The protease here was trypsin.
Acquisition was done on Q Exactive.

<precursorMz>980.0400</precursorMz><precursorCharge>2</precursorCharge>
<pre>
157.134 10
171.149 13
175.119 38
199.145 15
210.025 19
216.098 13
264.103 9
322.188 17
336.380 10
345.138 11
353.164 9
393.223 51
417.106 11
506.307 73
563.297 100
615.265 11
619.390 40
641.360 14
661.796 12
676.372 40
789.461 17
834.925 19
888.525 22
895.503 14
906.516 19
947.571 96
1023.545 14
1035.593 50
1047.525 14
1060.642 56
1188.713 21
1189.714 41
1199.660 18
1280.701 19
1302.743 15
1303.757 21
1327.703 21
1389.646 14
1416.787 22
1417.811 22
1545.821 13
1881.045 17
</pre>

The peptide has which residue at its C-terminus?
R, arginine.

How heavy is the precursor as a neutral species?
The value is 1958.065 Da, the product of (m/z − 1.00728) and 2.

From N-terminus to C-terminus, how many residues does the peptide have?
18 residues long.

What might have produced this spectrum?
VVSQENNGAISQLILAFR
Confidence: 99%

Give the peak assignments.
175.119	y(1) +R
322.188	y(2) +F
393.223	y(3) +A
506.307	y(4) +L
619.390	y(5) +I
947.571	y(8) +SQL
1060.642	y(9) +I
1188.713	y(11) +GA
1302.743	y(12) +N
1416.787	y(13) +N
1545.821	y(14) +E
199.145	b(2) +VV
171.149	a(2)
216.098	int. SQ
345.138	int. SQE
1303.757	y(12) iso1